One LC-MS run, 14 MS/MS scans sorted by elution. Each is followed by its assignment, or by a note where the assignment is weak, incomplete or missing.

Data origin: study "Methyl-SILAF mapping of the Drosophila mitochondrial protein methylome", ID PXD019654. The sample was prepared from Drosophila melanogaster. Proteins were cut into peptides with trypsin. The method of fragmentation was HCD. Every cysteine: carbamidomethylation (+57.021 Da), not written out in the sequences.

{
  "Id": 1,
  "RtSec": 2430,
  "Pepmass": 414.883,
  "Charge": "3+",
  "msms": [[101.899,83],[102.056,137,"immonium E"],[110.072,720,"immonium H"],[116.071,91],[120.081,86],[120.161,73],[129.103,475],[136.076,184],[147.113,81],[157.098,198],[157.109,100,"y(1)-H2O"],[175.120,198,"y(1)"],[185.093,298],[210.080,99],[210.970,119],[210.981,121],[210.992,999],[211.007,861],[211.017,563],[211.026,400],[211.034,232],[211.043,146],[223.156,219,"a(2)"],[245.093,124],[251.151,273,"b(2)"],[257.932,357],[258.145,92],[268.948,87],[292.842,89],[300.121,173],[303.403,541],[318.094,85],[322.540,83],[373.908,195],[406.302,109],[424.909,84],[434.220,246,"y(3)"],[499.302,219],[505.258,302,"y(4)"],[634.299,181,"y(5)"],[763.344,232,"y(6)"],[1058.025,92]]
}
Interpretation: HLTKEEAMQR
Reliability: 95%
Mods: none | Chemical formula: C51H87N17O17S | Protein: LD25952p (Acbp7, Q9VQI6) | Location: 71-80 | Protein's organism: Drosophila melanogaster

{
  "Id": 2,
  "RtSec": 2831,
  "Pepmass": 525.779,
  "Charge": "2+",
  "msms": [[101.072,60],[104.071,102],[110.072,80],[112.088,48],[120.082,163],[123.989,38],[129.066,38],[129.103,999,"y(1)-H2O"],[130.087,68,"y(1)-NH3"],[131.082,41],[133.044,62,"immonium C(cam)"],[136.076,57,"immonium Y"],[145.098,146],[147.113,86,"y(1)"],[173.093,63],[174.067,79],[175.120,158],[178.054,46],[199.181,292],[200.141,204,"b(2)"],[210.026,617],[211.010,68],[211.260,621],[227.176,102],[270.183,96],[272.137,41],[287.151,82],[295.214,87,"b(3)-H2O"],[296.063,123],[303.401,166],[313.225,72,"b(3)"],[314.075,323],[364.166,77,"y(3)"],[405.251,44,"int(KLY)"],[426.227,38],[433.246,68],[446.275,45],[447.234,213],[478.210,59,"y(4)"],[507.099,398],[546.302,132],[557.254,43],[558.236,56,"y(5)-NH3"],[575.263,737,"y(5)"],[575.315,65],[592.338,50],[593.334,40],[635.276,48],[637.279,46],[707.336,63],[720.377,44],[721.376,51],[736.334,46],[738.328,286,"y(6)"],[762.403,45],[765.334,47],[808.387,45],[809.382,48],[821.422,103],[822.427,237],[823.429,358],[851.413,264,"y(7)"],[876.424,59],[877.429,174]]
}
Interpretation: AKLYPNCGK
Reliability: 90%
Mods: only the fixed ones | Chemical formula: C46H75N13O13S

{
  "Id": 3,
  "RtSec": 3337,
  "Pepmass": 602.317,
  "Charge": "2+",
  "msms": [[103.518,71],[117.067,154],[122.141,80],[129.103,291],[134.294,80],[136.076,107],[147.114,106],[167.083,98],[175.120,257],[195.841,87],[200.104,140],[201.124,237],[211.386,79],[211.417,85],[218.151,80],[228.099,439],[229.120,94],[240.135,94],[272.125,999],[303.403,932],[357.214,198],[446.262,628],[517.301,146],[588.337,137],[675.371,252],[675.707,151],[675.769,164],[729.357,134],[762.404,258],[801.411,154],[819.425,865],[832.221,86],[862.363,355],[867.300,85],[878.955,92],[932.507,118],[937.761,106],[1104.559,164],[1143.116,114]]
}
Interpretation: unassigned

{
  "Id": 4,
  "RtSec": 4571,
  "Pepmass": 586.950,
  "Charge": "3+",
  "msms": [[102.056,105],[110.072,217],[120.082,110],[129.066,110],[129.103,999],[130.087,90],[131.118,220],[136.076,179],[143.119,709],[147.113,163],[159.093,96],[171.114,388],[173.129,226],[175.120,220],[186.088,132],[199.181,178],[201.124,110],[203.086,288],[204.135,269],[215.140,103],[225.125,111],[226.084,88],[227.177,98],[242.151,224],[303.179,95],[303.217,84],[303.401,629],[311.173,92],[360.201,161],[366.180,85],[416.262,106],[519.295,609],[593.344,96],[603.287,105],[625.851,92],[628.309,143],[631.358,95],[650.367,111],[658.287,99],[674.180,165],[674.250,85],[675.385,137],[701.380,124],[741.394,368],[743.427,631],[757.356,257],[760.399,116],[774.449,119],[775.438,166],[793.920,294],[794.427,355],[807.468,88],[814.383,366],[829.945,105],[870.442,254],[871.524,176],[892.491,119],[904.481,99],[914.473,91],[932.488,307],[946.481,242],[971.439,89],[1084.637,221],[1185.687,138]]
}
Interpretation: not identified

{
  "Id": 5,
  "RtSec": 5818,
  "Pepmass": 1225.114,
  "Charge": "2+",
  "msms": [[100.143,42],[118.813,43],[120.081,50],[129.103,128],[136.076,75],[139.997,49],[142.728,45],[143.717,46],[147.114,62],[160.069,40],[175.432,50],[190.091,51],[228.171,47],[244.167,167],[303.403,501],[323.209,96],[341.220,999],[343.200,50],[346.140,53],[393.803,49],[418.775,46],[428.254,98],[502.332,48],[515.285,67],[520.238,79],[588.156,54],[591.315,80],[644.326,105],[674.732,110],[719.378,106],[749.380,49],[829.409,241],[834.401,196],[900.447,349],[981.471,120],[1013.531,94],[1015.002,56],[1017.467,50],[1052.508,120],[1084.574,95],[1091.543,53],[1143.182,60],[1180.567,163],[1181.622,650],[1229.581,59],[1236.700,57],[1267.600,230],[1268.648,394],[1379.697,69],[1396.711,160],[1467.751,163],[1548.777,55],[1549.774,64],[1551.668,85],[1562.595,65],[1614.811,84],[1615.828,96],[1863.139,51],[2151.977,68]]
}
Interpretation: unidentified

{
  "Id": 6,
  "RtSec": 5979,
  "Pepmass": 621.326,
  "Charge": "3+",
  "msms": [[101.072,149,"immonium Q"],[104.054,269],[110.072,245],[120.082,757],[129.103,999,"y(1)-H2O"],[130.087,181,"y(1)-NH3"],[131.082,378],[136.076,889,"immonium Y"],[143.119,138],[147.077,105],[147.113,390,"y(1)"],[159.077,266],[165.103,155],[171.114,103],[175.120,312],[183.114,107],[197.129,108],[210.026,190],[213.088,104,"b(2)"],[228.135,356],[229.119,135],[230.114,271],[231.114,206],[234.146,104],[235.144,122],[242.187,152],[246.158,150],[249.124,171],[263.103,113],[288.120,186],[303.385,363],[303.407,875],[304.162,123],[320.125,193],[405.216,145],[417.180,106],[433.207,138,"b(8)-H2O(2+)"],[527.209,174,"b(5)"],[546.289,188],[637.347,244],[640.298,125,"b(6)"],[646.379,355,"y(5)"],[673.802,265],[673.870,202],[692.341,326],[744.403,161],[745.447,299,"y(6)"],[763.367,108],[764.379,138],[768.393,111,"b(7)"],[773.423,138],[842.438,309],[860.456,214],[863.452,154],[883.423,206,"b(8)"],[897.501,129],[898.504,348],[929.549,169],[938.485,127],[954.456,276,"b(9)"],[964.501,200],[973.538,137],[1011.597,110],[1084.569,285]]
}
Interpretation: (-17.03)-QTAQDLKDAYVEELKK
Reliability: 95%
Mods: cyclisation to pyroglutamate on the N-terminus | Chemical formula: C82H132N20O29 | Protein: Large ribosomal subunit protein mL46 (mRpL46, Q9W086) | Location: 98-113 | Protein's organism: Drosophila melanogaster

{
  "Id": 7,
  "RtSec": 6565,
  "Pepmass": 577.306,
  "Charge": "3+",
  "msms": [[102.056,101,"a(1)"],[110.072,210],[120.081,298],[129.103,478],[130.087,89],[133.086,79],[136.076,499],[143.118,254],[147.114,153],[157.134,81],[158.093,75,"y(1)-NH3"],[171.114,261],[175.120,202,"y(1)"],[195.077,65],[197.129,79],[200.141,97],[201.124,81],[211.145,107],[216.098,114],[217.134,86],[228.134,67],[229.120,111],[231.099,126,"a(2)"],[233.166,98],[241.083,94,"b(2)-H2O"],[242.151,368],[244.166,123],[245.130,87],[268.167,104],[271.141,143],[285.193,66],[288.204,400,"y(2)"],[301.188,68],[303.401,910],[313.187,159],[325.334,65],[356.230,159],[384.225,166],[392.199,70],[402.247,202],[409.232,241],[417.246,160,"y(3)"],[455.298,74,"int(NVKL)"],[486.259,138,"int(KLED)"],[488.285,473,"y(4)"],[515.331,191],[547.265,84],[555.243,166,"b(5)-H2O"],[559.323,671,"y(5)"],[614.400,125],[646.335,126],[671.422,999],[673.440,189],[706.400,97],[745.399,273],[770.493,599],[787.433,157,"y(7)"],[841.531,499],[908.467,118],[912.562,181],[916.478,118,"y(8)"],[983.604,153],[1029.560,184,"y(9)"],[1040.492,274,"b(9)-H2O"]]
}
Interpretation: EETNVKLEDLAAEIR
Reliability: 99%
Mods: none | Chemical formula: C73H124N20O28 | Protein: histidine--tRNA ligase (HisRS, Q8IQX8) | Location: 543-557 | Protein's organism: Drosophila melanogaster
Looks chimeric with: GLAAAVGVLGVAR (2+), giving b(2) 171.114, b(3) 242.151, b(4) 313.187, b(5) 384.225, y(4) 402.247, y(5) 515.331, y(6) 614.400, y(7) 671.422, y(8) 770.493, y(9) 841.531, y(10) 912.562, y(11) 983.604

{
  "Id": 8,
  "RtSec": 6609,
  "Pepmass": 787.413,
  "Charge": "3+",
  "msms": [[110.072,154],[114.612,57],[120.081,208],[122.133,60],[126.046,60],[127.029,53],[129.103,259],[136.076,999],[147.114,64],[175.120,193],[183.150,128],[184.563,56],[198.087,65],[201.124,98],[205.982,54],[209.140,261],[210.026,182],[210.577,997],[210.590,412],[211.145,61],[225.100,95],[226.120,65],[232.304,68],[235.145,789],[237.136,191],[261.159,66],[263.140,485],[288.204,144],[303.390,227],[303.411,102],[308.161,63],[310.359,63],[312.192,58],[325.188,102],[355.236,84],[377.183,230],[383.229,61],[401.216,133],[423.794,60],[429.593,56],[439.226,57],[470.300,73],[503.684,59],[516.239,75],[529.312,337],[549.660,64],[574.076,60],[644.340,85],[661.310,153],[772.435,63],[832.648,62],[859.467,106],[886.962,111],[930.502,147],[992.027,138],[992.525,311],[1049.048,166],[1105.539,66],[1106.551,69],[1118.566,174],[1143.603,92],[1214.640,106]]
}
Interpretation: no reliable match
Some peaks fit a peptide that may have been co-isolated: YVNPLTENTLAEIEKDKPER (3+), giving y(1) 175.120, b(2) 263.140, b(3) 377.183, y(3) 401.216, y(4) 529.312, y(5) 644.340, y(6) 772.435, y(9) 1143.603, y(10) 1214.640

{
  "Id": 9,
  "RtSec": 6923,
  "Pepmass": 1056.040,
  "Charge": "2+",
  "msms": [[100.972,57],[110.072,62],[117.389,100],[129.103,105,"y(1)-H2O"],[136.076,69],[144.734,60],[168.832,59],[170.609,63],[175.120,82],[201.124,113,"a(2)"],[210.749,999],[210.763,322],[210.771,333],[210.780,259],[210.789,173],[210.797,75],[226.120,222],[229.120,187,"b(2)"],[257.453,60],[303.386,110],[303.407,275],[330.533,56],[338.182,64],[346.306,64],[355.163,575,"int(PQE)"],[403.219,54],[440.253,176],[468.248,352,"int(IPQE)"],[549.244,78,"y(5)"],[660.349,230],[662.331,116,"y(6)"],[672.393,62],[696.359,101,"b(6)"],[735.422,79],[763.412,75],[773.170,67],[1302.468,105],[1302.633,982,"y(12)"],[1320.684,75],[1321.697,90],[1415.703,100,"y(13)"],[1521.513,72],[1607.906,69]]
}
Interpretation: EVIPQEIPCGVQVLACGNK
Reliability: 85%
Mods: only the fixed ones | Chemical formula: C90H151N25O29S2

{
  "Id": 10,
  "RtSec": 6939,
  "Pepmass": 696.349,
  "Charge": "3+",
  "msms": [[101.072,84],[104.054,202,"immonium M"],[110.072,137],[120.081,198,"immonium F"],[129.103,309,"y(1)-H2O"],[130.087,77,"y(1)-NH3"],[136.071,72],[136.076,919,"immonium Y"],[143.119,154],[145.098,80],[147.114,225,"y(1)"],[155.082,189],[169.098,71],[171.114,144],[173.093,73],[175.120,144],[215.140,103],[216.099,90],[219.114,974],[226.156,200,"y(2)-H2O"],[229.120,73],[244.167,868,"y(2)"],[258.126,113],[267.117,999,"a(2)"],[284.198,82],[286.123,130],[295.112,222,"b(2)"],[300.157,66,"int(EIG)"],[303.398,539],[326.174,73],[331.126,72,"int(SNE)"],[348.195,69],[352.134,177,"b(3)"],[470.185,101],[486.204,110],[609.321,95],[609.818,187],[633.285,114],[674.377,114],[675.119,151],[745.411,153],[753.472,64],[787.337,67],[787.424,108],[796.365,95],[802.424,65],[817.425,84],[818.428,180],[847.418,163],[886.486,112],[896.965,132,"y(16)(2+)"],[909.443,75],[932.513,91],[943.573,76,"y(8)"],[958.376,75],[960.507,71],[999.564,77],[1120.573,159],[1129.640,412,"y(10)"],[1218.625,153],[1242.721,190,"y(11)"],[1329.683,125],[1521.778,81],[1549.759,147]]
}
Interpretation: YMGYSNEIGESFRPLVPK
Reliability: 90%
Mods: none | Chemical formula: C95H143N23O28S | Protein: Mitochondrial fission process protein 1 (bs13c01.y1, Q9VX02) | Location: 34-51 | Protein's organism: Drosophila melanogaster

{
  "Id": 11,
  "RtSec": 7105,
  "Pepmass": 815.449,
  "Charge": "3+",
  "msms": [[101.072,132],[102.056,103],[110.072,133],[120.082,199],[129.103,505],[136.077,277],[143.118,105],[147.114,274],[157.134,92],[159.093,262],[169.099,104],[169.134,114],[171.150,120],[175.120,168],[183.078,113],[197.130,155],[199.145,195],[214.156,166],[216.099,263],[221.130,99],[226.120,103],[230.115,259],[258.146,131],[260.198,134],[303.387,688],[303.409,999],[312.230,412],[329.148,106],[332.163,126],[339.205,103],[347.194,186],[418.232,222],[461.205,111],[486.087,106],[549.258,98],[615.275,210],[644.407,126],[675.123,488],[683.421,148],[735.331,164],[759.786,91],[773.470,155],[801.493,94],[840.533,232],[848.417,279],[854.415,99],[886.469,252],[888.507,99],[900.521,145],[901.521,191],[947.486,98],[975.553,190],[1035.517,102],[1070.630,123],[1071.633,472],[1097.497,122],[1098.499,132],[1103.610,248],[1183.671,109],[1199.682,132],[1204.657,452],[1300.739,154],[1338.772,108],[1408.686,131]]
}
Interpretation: unassigned

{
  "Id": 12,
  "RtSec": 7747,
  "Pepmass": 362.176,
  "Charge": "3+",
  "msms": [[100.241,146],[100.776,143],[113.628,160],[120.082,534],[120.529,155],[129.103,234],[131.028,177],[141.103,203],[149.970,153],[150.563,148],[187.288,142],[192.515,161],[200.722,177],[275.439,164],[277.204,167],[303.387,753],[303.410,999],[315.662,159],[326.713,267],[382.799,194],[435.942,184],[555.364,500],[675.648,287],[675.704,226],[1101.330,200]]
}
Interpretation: none found

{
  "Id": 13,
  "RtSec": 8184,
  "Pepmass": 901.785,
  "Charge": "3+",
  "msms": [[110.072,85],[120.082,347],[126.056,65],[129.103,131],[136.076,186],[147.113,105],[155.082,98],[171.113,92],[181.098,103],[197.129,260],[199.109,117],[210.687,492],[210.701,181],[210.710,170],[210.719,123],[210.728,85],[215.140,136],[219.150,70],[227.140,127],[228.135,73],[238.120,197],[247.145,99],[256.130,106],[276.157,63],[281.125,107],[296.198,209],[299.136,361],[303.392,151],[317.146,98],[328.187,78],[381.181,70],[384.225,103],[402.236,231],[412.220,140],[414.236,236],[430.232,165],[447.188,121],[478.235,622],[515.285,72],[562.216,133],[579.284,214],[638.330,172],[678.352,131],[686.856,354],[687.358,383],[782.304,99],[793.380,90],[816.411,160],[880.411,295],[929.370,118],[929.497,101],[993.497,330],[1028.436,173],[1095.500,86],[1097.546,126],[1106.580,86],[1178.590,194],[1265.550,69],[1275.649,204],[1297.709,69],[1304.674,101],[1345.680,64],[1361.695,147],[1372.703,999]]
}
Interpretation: no reliable match

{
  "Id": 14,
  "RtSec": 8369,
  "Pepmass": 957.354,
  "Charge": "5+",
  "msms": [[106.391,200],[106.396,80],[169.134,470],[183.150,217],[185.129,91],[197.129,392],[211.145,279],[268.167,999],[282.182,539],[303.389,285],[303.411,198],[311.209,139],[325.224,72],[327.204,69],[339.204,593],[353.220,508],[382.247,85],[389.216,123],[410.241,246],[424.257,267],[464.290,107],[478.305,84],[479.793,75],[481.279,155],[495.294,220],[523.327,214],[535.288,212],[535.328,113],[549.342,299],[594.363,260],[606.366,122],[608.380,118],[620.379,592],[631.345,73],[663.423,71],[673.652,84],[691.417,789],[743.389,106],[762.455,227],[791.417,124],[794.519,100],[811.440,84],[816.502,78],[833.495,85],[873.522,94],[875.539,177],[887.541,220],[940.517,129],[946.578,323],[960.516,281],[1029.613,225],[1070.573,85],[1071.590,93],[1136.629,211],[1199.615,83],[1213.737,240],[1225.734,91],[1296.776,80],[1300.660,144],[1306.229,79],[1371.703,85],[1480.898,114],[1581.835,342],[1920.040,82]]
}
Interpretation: not identified